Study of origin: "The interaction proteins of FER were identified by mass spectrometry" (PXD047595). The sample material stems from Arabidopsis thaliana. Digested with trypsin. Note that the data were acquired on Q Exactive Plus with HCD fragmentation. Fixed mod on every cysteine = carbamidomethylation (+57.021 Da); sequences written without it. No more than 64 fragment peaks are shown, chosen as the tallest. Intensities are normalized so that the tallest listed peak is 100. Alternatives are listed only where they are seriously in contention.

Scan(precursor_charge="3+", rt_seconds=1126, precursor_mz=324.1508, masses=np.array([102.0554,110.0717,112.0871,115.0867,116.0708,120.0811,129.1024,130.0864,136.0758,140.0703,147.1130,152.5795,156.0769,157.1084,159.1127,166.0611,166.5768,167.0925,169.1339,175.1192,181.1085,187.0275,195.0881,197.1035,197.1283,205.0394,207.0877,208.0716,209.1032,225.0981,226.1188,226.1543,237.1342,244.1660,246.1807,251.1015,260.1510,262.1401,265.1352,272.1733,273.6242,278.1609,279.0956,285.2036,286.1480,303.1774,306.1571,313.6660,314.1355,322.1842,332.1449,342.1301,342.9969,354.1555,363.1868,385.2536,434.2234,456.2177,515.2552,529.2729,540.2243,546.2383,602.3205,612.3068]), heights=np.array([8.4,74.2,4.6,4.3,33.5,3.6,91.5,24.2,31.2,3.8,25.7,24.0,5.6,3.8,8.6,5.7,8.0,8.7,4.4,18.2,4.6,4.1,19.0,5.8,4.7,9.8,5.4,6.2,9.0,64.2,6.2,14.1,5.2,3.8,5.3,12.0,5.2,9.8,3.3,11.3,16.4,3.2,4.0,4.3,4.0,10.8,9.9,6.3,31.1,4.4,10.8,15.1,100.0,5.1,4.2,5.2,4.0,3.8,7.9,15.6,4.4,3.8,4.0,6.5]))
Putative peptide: HGHVDYDK
Estimated confidence: 0.98
Intensity explained: 40%; Neutral mass: 969.431 Da; Stretches of unproven order: H1-G2
Peak identities: 129.10 y(1)-18, 110.07 H immonium, 136.08 Y immonium, 314.14 b(3)-18, 147.11 y(1), 130.09 y(1)-17, 195.09 b(2), 273.62 b(5)^2+, 332.14 b(3), 262.14 y(2), 167.09 a(2), 166.58 b(3)^2+, 540.22 y(4), 546.24 b(5)